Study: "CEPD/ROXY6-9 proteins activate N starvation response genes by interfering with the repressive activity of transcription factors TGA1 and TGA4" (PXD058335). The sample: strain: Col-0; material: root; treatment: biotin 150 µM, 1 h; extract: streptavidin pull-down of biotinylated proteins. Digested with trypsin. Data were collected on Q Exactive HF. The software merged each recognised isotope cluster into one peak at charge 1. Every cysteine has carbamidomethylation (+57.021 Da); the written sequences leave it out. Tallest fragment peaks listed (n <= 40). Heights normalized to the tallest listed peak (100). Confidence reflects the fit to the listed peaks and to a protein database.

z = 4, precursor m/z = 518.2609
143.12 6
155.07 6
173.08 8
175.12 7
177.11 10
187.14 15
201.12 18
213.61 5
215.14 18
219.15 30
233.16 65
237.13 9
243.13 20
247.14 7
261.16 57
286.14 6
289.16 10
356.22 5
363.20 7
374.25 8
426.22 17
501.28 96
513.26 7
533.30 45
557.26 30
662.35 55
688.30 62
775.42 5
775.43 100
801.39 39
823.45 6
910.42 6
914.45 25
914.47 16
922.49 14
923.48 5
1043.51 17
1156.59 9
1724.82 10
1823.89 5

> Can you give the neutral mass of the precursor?
Applying (m/z − 1.00728) × 4 yields 2069.014 Da.

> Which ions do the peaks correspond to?
175.12 y1; 213.61 y3++; 219.15 a2; 247.14 b2; 289.16 y2; 356.22 internal-LEL; 426.22 y3; 513.26 y8-H2O++; 557.26 y4; 688.30 y5; 801.39 y6; 914.47 y7; 1043.51 y8; 1724.82 y14; 1823.89 y15

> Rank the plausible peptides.
FVVHNTSELELLMMHNR [secure, 99%]

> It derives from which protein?
Large ribosomal subunit protein eL32z (RPL32A, P49211), residues 75 to 91.

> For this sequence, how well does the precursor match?
Since the calculated m/z is 518.2619, the error works out to -2.0 ppm.

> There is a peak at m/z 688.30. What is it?
m/z 688.30 = y5; the last 5 residues (MMHNR), charge 1+.